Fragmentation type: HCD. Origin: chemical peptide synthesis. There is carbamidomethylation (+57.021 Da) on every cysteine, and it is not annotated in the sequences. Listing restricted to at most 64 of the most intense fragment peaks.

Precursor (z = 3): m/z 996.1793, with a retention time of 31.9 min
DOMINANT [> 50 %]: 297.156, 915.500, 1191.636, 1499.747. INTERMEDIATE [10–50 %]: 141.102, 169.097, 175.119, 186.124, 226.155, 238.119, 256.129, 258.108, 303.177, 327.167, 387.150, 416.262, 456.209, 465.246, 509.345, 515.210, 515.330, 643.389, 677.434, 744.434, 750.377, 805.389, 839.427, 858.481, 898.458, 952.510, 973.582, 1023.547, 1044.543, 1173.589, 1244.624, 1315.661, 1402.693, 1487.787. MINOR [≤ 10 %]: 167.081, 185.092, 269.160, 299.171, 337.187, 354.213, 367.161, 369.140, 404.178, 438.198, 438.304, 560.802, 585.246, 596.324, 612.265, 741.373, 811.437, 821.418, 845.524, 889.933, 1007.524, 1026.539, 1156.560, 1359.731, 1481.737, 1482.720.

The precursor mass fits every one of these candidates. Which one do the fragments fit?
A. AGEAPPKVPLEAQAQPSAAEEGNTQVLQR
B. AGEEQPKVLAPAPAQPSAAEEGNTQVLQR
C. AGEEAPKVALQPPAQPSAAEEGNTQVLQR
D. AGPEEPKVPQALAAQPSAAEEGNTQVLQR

Answer: B
b and y ion matches: 18 for A, 28 for B, 22 for C and 17 for D.

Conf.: 99%
Peak identities: 1499.747 is y14 | 297.156 is int. PAQ | 915.500 is y8 | 1191.636 is b12 | 509.345 is int. PKVLA | 1023.547 is b10 | 1044.543 is y9 | 1173.589 is y10 | 1244.624 is y11 | 169.097 is int. AP | 750.377 is y14++ | 416.262 is y3 | 952.510 is b9 | 839.427 is b8 | 515.210 is b5 | 141.102 is int. AP-CO | 175.119 is y1 | 303.177 is y2 | 515.330 is y4 | 1402.693 is y13 | 1487.787 is b15 | 238.119 is int. PSA-H2O | 744.434 is y6 | 256.129 is int. PSA | 1315.661 is y12 | 226.155 is int. PK | 327.167 is int. PSAA | 258.108 is b3 | 387.150 is b4 | 858.481 is y7 | 643.389 is y5 | 465.246 is int. PAPAQ | 898.458 is y17++ | 456.209 is int. PSAAE | 1482.720 is y14-NH3 | 1481.737 is y14-H2O | 889.933 is y17-NH3++ | 337.187 is int. APAP | 560.802 is b11++ | 1359.731 is b14 | 821.418 is b8-H2O | 741.373 is y14-H2O++ | 167.081 is int. PS-H2O | 185.092 is int. PS | 354.213 is int. QPK | 438.304 is int. PKVL | 369.140 is b4-H2O | 811.437 is a8 | 1156.560 is y10-NH3 | 1026.539 is y9-H2O | 612.265 is b6 | 596.324 is b12++